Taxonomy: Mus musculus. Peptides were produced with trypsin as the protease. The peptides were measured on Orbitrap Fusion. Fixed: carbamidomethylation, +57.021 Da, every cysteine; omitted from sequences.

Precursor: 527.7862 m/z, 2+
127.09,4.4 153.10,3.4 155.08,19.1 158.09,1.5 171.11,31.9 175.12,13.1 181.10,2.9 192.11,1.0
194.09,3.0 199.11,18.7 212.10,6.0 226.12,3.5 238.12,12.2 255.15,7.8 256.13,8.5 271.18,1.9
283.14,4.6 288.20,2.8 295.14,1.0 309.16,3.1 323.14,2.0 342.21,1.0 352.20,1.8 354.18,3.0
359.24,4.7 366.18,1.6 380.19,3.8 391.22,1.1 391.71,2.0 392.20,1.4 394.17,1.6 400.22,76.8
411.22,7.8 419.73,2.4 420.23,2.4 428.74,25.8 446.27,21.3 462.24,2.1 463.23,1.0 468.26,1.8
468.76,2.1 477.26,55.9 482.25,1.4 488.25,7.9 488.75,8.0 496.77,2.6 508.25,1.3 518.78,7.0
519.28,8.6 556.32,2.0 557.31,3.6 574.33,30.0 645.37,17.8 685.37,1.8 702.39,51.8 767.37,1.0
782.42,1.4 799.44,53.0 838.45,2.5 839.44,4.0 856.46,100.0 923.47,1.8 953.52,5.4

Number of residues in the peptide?
A total of 11 residues.

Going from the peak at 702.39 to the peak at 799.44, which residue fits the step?
The step is 97.05; proline (P) has residue mass 97.05 and matches it.

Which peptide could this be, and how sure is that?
{"TPGPGAQSALR": 0.99}

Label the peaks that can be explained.
127.09  internal PG-CO
155.08  internal PG
158.09  y1-NH3+
171.11  a2+
175.12  y1+
181.10  b2-H2O+
199.11  b2+
212.10  internal GPG
226.12  internal PGA
238.12  b3-H2O+
256.13  b3+
271.18  y2-NH3+
283.14  internal GPGA
288.20  y2+
309.16  internal PGPG
342.21  y3-NH3+
354.18  internal PGAQ
359.24  y3+
380.19  internal PGPGA
391.22  y8-H2O++
391.71  y8-NH3++
400.22  y8++
419.73  y9-H2O++
420.23  y9-H2O++ isotope
428.74  y9++
446.27  y4+
463.23  b6-H2O+
468.26  y10-H2O++
468.76  y10-H2O++ isotope
477.26  y10++
508.25  internal PGPGAQ
518.78  parent-H2O++
519.28  parent-H2O++ isotope
556.32  y5-H2O+
574.33  y5+
645.37  y6+
685.37  y7-NH3+
702.39  y7+
767.37  b9+
782.42  y8-NH3+
799.44  y8+
838.45  y9-H2O+
839.44  y9-NH3+
856.46  y9+
953.52  y10+

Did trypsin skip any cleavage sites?
No missed sites.